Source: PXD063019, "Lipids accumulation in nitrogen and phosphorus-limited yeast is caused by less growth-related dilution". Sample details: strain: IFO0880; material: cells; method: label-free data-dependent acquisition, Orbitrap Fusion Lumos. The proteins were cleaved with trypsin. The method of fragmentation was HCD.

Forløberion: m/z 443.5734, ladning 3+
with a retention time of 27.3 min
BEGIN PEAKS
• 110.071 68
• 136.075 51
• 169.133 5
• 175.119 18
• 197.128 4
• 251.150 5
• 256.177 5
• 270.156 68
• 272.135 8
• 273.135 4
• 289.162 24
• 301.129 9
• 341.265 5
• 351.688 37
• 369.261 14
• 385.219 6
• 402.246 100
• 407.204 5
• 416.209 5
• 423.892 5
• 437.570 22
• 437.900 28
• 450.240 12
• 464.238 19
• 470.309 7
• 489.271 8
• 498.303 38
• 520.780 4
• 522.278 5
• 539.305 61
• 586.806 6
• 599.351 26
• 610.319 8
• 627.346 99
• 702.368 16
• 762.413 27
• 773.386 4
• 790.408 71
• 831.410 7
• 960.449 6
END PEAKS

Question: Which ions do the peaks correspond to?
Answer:
175.119  y1 +R
289.162  y2 +N
402.246  y3 +L
539.305  y4 +H
270.156  y4++
702.368  y5 +Y
351.688  y5++
831.410  y6 +E
416.209  y6++
960.449  y7 +E
586.806  y9++ +VI
256.177  b2 +RV
369.261  b3 +I
498.303  b4 +E
627.346  b5 +E
790.408  b6 +Y
464.238  b7++ +H
520.780  b8++ +L
272.135  y2-NH3
385.219  y3-NH3
522.278  y4-NH3
407.204  y6-H2O++
610.319  b5-NH3
773.386  b6-NH3
341.265  a3
470.309  a4
599.351  a5
762.413  a6
437.570  p-H2O+++
437.900  p-NH3+++
251.150  internal HL
273.135  internal YH-CO
301.129  internal YH
110.071  H immonium
136.075  Y immonium

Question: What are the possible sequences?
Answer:
* RVIEEYHLNR (prob. 99%)

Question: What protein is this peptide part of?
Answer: DNA-directed RNA polymerase subunit (RHTO0S_10e07690g, A0A061B639, Rhodotorula toruloides), residues 1042 to 1051; it is shared, with other genes numbering 3.

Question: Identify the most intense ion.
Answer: The ion y3 accounts for m/z 402.246: the last 3 residues (LNR), charge 1+.